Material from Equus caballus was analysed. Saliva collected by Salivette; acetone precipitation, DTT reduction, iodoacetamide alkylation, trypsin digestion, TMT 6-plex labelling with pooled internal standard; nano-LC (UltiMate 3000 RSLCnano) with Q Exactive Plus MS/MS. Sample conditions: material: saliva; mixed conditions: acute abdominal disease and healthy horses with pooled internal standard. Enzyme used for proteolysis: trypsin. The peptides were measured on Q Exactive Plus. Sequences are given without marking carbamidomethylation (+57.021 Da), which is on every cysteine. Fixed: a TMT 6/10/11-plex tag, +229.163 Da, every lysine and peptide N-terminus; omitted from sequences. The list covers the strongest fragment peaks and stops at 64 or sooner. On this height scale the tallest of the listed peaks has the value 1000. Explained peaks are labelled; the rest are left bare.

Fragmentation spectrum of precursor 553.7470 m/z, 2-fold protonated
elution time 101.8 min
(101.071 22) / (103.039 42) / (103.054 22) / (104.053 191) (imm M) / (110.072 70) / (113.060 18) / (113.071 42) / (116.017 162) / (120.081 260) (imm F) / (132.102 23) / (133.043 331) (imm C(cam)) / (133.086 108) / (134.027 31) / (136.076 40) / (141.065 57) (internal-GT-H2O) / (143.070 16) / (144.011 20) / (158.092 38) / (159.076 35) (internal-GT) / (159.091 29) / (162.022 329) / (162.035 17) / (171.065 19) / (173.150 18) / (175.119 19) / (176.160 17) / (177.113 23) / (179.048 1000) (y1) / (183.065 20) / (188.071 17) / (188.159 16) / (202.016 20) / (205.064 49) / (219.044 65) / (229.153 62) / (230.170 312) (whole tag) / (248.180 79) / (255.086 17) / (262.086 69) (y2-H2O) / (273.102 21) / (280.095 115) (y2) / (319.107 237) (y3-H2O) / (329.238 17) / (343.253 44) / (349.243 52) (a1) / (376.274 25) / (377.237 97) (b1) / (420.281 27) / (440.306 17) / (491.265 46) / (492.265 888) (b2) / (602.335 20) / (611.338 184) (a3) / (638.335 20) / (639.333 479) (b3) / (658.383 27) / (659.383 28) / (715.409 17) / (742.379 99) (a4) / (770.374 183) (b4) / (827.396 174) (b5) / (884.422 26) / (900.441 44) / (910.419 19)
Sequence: FDFMGTC
Confidence in the match: high, 99%
Precursor mass error: +1.7 ppm
Cleavages seen: 6 of 6
Species: Equus caballus